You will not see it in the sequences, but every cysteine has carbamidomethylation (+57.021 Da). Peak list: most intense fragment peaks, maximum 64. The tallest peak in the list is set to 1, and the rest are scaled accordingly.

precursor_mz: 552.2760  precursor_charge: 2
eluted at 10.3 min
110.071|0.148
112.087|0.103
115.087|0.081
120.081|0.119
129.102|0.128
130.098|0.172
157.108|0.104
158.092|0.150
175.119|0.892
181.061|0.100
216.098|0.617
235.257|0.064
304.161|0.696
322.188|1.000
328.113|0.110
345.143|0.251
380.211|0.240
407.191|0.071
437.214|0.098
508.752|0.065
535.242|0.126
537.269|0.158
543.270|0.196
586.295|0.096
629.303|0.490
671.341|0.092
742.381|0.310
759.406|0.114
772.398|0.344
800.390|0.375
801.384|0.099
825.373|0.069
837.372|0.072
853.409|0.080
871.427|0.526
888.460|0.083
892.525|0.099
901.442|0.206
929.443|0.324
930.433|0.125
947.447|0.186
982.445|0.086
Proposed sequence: SQELGREER
Est. probability: 99%
Modifications: none
Monoisotopic mass: 1102.5367 Da
Intensity explained: 66%
Backbone bonds with an ion: 6 of 8
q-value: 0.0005
Protein: Protocadherin-12 (PCDH12, Q9NPG4)
Residues: 50-58
Organism: Homo sapiens
Assignments:
110.071|0.148 = unassigned
112.087|0.103 = Imm-R-NH3
115.087|0.081 = unassigned
120.081|0.119 = unassigned
129.102|0.128 = unassigned
130.098|0.172 = unassigned
157.108|0.104 = y1-H2O
158.092|0.150 = y1-NH3
175.119|0.892 = y1
181.061|0.100 = unassigned
216.098|0.617 = b2
235.257|0.064 = unassigned
304.161|0.696 = y2
322.188|1.000 = unassigned
328.113|0.110 = b3-NH3
345.143|0.251 = b3
380.211|0.240 = y6(2+)
407.191|0.071 = unassigned
437.214|0.098 = unassigned
508.752|0.065 = y8(2+)
535.242|0.126 = unassigned
537.269|0.158 = unassigned
543.270|0.196 = parent-H2O(2+)
586.295|0.096 = unassigned
629.303|0.490 = y5-NH3
671.341|0.092 = b6
742.381|0.310 = y6-NH3
759.406|0.114 = y6
772.398|0.344 = a7
800.390|0.375 = b7
801.384|0.099 = unassigned
825.373|0.069 = unassigned
837.372|0.072 = unassigned
853.409|0.080 = unassigned
871.427|0.526 = y7-NH3
888.460|0.083 = y7
892.525|0.099 = unassigned
901.442|0.206 = a8
929.443|0.324 = b8
930.433|0.125 = unassigned
947.447|0.186 = unassigned
982.445|0.086 = unassigned

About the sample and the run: The sample under study is from Homo sapiens. Experimental condition: material: urine; method: Orbitrap Exploris 480, FAIMS 3 compensation voltages, 180 min gradient. Enzyme used for proteolysis: trypsin. Fragmentation | HCD.